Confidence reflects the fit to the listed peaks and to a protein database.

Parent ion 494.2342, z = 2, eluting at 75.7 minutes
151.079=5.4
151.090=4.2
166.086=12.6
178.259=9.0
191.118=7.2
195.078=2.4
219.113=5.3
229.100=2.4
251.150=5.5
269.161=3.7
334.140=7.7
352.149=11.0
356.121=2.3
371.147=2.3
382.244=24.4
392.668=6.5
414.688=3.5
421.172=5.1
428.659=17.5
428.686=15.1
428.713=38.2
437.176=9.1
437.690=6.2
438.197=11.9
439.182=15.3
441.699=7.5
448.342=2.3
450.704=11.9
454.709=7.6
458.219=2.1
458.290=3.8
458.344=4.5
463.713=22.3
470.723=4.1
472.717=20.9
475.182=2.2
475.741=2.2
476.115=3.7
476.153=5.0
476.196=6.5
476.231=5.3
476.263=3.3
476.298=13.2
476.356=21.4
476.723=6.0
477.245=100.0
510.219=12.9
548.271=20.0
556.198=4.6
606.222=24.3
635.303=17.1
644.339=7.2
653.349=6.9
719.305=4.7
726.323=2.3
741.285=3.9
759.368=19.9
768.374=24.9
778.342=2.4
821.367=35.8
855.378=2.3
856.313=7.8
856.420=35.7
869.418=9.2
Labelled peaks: 269.161 (y2 +HL), 382.244 (y3 +L), 644.339 (y5 +FD), 759.368 (y6 +D), 856.420 (y7 +P), 428.713 (y7^2), 229.100 (b2 +MP), 606.222 (b5 +DFD), 719.305 (b6 +L), 428.686 (b7^2 +H), 251.150 (y2-H2O), 475.182 (int. PDFD)
Candidate: MPDFDLHL, 0.99
Mods: none; Molecular formula: C45H66N10O13S; Bond coverage: 6 of 7; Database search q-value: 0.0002; Protein: Neuroblast differentiation-associated protein AHNAK (AHNAK, Q09666); Protein's organism: Homo sapiens; Precursor neutral mass: 986.454 Da; Residues whose order the peaks leave open: F4-D5
Likely co-fragmented peptide: TFDIASDAF (2+), giving 166.086 (y1), 352.149 (y3), 439.182 (y4), 510.219 (y5), 548.271 (b5), 635.303 (b6), 821.367 (b8)

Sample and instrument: The sample derives from Homo sapiens. Recorded for this sample: material: brain tumor tissue; clinical group: medulloblastoma; extract: HLA class I immunoprecipitation (W6/32). Undigested sample; no protease applied. Recorded with CID fragmentation (instrument: Orbitrap Fusion Lumos).